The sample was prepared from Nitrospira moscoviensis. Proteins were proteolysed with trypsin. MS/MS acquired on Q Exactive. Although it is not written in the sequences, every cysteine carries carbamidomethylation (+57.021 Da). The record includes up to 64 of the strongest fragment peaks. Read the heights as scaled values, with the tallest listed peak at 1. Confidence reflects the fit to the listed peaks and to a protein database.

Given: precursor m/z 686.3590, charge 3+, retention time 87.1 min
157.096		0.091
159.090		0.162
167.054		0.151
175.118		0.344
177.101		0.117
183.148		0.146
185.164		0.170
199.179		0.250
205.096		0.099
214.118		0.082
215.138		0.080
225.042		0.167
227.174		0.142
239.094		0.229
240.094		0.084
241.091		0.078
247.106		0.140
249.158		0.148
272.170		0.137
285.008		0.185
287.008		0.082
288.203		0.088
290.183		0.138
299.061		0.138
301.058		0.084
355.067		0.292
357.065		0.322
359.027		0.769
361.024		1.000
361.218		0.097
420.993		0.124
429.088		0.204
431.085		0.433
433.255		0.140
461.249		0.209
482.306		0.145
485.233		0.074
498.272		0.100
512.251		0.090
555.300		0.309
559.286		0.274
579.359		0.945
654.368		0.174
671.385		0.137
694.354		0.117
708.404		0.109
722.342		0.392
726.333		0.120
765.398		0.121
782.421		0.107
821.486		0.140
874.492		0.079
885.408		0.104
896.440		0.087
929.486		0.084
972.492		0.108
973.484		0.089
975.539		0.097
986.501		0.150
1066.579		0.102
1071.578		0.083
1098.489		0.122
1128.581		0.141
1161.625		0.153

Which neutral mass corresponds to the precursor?
From (m/z − 1.00728) × 3 we get 2056.055 Da.

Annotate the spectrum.
* 159.090 = imm(W)
* 175.118 = y1
* 361.218 = y3
* 433.255 = a4
* 461.249 = b4
* 498.272 = y4
* 555.300 = y5
* 654.368 = y6
* 671.385 = b6
* 765.398 = y7-NH3
* 782.421 = y7
* 929.486 = y8
* 972.492 = b8
* 986.501 = y9
* 1071.578 = b9
* 1128.581 = b10

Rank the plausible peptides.
- [Gln->pyro-Glu]-QVLHPLWDVGFQVGHSVR 0.99